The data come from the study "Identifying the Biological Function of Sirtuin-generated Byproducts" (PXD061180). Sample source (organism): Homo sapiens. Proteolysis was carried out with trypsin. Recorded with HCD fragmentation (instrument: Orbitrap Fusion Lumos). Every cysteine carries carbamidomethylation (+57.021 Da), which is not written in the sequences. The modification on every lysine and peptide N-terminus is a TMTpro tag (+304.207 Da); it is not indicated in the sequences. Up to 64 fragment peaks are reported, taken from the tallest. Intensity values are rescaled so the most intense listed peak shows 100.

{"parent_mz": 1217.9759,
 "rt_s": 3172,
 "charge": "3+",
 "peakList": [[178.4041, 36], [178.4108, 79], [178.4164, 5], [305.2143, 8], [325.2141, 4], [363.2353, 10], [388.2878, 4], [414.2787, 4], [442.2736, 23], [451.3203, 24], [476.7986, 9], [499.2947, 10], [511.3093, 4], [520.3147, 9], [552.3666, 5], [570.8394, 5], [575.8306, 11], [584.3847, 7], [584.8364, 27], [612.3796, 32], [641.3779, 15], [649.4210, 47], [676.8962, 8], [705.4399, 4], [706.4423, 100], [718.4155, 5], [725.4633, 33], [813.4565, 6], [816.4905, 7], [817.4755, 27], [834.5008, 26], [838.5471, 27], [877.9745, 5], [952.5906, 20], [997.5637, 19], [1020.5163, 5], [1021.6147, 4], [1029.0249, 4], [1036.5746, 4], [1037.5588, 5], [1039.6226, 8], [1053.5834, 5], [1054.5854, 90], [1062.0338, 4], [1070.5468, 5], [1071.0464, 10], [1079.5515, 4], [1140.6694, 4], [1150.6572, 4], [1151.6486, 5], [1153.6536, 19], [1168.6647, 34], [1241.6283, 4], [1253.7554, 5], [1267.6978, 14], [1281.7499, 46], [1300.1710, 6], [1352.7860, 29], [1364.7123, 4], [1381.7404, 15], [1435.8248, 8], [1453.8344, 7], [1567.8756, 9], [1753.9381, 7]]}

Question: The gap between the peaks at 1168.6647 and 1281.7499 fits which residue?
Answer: The difference is 113.0852, which corresponds to leucine or isoleucine (L/I), residue mass 113.0841.

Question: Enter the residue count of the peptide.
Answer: Number of residues: 29.

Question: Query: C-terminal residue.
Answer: Lysine, symbol K.

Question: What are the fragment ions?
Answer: 451.3203 [y1] | 552.3666 [y2] | 649.4210 [y3] | 325.2141 [y3++] | 706.4423 [y4] | 834.5008 [y5] | 997.5637 [y6] | 1054.5854 [y7] | 1153.6536 [y8] | 1267.6978 [y9] | 1381.7404 [y10] | 442.2736 [b1] | 499.2947 [b2] | 612.3796 [b3] | 725.4633 [b4] | 363.2353 [b4++] | 838.5471 [b5] | 952.5906 [b6] | 476.7986 [b6++] | 1039.6226 [b7] | 520.3147 [b7++] | 1168.6647 [b8] | 584.8364 [b8++] | 1281.7499 [b9] | 641.3779 [b9++] | 1352.7860 [b10] | 676.8962 [b10++] | 1453.8344 [b11] | 1567.8756 [b12] | 1753.9381 [b14] | 1029.0249 [b17++] | 1079.5515 [b18++] | 816.4905 [y5-H2O] | 817.4755 [y5-NH3] | 1036.5746 [y7-H2O] | 1037.5588 [y7-NH3] | 1364.7123 [y10-NH3] | 1021.6147 [b7-H2O] | 511.3093 [b7-H2O++] | 1150.6572 [b8-H2O] | 1151.6486 [b8-NH3] | 575.8306 [b8-H2O++] | 1435.8248 [b11-H2O] | 718.4155 [b11-H2O++] | 1020.5163 [b17-NH3++] | 1070.5468 [b18-H2O++] | 1071.0464 [b18-NH3++] | 1241.6283 [b21-NH3++] | 414.2787 [a1] | 584.3847 [a3] | 1140.6694 [a8] | 1253.7554 [a9] | 305.2143 [intact tag]

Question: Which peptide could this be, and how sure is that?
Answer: {"HGIILNSEIATNGETSDTLNNVGYQGPTK": "almost certain, 99%"}

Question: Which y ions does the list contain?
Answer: y1, y2, y3, y4, y5, y6, y7, y8, y9 and y10.

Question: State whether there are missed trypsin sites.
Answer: Zero.

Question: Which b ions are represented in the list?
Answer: b1, b2, b3, b4, b5, b6, b7, b8, b9, b10, b11, b12, b14, b17 and b18.

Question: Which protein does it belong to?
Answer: Leucine-rich repeat flightless-interacting protein 1 (LRRFIP1, Q32MZ4), residues 251 to 279.